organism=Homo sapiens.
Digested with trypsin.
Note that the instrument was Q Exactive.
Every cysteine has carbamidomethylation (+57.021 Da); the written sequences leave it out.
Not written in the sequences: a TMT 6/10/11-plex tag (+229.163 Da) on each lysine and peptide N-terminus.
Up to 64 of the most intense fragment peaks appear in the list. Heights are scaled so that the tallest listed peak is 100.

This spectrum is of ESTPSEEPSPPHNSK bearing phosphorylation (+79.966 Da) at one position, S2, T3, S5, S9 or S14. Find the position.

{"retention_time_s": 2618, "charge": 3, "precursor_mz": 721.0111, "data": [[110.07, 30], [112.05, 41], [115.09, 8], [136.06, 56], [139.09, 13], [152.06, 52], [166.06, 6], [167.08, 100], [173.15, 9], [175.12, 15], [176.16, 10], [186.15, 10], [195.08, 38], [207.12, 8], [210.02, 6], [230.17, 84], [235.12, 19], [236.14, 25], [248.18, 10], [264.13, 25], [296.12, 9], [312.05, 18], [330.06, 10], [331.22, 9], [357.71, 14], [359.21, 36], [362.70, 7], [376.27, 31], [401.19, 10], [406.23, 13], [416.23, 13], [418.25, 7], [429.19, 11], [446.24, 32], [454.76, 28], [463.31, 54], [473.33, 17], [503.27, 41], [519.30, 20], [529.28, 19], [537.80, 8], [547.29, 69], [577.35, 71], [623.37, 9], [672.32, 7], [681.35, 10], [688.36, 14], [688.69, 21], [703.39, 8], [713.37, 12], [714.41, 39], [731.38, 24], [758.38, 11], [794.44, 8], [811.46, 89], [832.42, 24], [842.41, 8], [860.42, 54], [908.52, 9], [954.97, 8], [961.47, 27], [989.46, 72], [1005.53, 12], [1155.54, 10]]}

Site = S9; peptide = ESTPSEEPS[Phospho]PPHNSK. Putting the modification on S9 matches b5 at 731.38, b6 at 860.42 and b7 at 989.46; putting it on S5 does not. With the modification on S9 there is a fit to y2 at 463.31, y3 at 577.35 and y5 at 811.46; with it on S14 there is not. What is seen for b3 at 547.29, b6 at 860.42 and b7 at 989.46 fits S9 and does not fit T3.

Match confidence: almost certain
Peak annotations: Imm-H at 110.07; int PH-CO at 207.12; whole tag at 230.17; int PH at 235.12; a1 at 331.22; y4 2+ at 357.71; b1 at 359.21; y1 at 376.27; y5 2+ at 406.23; a2 at 418.25; b2 at 446.24; y6 2+ at 454.76; y2 at 463.31; a3 at 519.30; b3-H2O at 529.28; y8-H3PO4 2+ at 537.80; b3 at 547.29; y3 at 577.35; prec-H3PO4 3+ at 688.36; prec-H3PO4 3+ M+1 at 688.69; b5-H2O at 713.37; y4 at 714.41; b5 at 731.38; y5-NH3 at 794.44; y5 at 811.46; a6 at 832.42; b6-H2O at 842.41; b6 at 860.42; y6 at 908.52; a7 at 961.47; b7 at 989.46; b9-H3PO4 at 1155.54